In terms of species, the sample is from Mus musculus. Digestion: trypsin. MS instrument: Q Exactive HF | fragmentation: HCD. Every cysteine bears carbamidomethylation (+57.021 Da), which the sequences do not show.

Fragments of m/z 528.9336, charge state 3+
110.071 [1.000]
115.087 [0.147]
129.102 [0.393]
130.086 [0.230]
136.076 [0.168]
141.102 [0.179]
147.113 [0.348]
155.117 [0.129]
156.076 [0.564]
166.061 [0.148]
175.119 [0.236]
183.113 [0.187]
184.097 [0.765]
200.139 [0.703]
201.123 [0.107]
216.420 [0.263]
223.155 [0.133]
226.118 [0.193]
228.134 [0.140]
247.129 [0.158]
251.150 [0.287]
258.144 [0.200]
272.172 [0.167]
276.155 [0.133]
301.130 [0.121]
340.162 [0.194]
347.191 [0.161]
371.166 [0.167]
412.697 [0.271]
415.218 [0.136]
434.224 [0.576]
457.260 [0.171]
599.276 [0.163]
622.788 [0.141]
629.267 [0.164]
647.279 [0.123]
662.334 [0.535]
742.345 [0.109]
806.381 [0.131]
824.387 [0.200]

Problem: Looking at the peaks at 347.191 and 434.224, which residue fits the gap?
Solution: The residue mass of serine (S) is 87.032, which matches the gap of 87.033.

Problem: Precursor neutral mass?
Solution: By the relation M = (m/z − 1.00728) × 3, M is 1583.779 Da.

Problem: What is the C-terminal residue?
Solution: Lysine (K)

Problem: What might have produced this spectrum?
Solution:
1. NIIHGSDSVK[+100.0160]SAEK, 99%

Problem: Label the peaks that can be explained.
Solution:
ion	m/z
y1	147.113
y2	276.155
y3	347.191
y4	434.224
y5	662.334
y11++	622.788
b2	228.134
b8	824.387
b8++	412.697
y1-H2O	129.102
y1-NH3	130.086
y2-H2O	258.144
b8-H2O	806.381
a2	200.139
internal IH-CO	223.155
internal IH	251.150
internal SVK[+100.0160]	415.218
H immonium	110.071

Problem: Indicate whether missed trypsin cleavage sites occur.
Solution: There are none.